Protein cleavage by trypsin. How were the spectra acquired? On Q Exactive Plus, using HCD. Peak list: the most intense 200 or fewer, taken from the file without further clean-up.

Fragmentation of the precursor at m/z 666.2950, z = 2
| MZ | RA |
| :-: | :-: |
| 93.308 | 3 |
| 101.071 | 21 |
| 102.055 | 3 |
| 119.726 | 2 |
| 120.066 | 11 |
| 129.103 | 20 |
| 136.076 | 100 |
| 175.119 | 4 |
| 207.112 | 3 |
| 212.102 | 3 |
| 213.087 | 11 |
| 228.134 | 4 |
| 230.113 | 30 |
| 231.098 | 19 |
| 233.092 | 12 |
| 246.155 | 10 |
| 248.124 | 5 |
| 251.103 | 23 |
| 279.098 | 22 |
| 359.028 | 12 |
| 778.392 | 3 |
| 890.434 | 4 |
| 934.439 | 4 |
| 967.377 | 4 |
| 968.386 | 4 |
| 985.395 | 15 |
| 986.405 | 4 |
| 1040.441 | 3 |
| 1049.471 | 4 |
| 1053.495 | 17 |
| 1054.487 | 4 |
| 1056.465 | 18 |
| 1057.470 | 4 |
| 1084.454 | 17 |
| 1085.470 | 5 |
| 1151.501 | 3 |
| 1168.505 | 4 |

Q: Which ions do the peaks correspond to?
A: 120.07 y1, 248.12 y2, 890.43 y8, 1053.50 y9, 1168.51 y10, 279.10 b2, 985.40 b8, 1084.45 b9, 102.06 y1-H2O, 230.11 y2-H2O, 231.10 y2-NH3, 1151.50 y10-NH3, 967.38 b8-H2O, 251.10 a2, 228.13 int. VQ, 101.07 Q immonium, 136.08 Y immonium, 968.39 b8-H2O 13C, 986.41 b8 13C

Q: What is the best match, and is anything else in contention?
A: YDYNDRGTVQT
P(correct): 0.99
Alternative assignments: nothing close